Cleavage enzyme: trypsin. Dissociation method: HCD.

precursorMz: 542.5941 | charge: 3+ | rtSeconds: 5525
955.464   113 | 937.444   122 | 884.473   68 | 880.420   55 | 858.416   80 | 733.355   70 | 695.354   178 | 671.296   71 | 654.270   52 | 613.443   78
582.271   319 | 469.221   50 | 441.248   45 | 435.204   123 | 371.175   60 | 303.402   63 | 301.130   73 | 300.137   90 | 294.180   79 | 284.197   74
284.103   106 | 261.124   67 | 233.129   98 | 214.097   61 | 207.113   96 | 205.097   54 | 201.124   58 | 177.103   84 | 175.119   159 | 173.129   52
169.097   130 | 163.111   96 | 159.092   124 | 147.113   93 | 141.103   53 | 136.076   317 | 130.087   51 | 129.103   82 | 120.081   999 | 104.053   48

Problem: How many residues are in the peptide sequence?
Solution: A total of 13 residues.

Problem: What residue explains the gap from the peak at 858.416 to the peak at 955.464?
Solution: The two peaks differ by 97.048; this matches proline (P), residue mass 97.053.

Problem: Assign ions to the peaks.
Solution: 175.119 (y1 +R); 435.204 (y3 +ME); 582.271 (y4 +F); 695.354 (y5 +I); 858.416 (y6 +Y); 955.464 (y7 +P); 301.130 (b2 +WN); 469.221 (b4 +PA); 671.296 (b6 +MA); 284.103 (b2-NH3); 654.270 (b6-NH3); 141.103 (PA-CO internal); 169.097 (PA internal); 233.129 (PY-CO internal); 261.124 (PY internal); 300.137 (PAM internal); 371.175 (PAMA internal); 104.053 (immonium M); 120.081 (immonium F); 136.076 (immonium Y); 159.092 (immonium W)

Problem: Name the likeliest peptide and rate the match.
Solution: WNPAMAPYIFMER [99%]

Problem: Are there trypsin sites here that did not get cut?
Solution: No missed cleavages.

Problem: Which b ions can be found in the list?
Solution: b2, b4 and b6.

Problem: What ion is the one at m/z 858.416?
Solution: m/z 858.416 is labelled y6, which refers to the last 6 residues (YIFMER), charge 1+.